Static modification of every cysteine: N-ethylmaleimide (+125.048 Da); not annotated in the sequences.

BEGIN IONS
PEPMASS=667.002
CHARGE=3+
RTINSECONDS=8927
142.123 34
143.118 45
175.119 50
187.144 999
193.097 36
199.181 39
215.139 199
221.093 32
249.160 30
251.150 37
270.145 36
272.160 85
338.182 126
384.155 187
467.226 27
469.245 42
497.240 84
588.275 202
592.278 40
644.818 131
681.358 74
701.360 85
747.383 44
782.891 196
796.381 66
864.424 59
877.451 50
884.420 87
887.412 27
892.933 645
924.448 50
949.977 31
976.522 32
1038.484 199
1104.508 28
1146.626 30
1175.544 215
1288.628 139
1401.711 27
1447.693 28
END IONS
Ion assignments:
- 175.119: y1+
- 338.182: y2+
- 467.226: y3+
- 681.358: y5+
- 796.381: y6+
- 924.448: y7+
- 1038.484: y8+
- 1175.544: y9+
- 588.275: y9++
- 1288.628: y10+
- 644.818: y10++
- 1401.711: y11+
- 701.360: y11++
- 782.891: y12++
- 864.424: y13++
- 892.933: y14++
- 215.139: b2+
- 272.160: b3+
- 884.420: y14-NH3++
- 187.144: a2+
- 193.097: int(GY-CO)
- 221.093: int(GY)
- 251.150: int(LH)
- 384.155: int(GYY)
- 497.240: int(LGYY)
Proposed peptide: TLGYYILHNQDTLEYR
Probability: 99%
Modified residues: none | Chemical formula: C91H135N23O28 | Calculated mass: 1997.9847 Da | Cleavages seen: 13 of 15 | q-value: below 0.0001 | Taxon: Drosophila melanogaster

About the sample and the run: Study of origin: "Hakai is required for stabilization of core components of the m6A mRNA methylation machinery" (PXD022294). Organism: Drosophila melanogaster. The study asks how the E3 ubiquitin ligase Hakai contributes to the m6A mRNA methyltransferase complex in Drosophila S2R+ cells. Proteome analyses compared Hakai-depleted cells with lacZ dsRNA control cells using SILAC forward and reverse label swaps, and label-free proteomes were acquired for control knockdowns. The sample: strain: S2R+; material: cells; genotype: control knockdown (lacZ dsRNA). The protein sample was treated with trypsin for digestion. Precursors were fragmented using HCD; instrument: Q Exactive Plus.